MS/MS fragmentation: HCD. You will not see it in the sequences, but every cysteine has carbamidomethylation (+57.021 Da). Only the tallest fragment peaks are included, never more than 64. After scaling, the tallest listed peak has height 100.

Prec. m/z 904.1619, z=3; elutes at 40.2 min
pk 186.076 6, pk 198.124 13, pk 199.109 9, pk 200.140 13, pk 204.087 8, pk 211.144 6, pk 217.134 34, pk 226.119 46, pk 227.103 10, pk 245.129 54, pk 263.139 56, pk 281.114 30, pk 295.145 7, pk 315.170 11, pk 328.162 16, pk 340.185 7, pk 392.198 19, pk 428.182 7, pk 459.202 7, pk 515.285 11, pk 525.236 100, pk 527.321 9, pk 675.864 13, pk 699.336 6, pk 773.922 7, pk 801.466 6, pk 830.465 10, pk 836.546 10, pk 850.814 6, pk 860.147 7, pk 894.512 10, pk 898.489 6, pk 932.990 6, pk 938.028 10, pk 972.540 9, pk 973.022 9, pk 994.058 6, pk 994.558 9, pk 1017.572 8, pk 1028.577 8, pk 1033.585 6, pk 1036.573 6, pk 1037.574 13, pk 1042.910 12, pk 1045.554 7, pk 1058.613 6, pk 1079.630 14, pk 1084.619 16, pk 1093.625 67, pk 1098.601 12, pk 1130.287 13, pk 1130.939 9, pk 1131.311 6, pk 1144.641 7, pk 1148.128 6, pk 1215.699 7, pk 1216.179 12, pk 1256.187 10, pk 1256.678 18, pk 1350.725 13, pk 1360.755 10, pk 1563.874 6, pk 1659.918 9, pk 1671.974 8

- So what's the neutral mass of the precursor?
  Neutral mass: 2709.464 Da; formula: (m/z − 1.00728) × 3.

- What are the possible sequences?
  {"AKDTVYTKGRVMPVLKSPTIPFFD": "almost certain, 99%"}

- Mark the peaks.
  y2 281.11
y3 428.18
y4 525.24
y12 1360.76
y19++ 1098.60
y20++ 1148.13
y22++ 1256.19
b2 200.14
b3 315.17
b5 515.29
b12 1350.73
b12++ 675.86
b14++ 773.92
b15 1659.92
b15++ 830.47
b16++ 894.51
b17++ 938.03
b20++ 1093.63
b22++ 1215.70
b19-NH3++ 1028.58
b20-H2O++ 1084.62
prec-NH3+++ 898.49
internal-PT 199.11
internal-IP 211.14
internal-PF-CO 217.13
internal-PF 245.13
internal-VY 263.14
internal-FF 295.15
internal-PFF 392.20
y22++ M+1 1256.68

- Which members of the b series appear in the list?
  b2, b3, b5, b12, b14, b15, b16, b17, b20 and b22.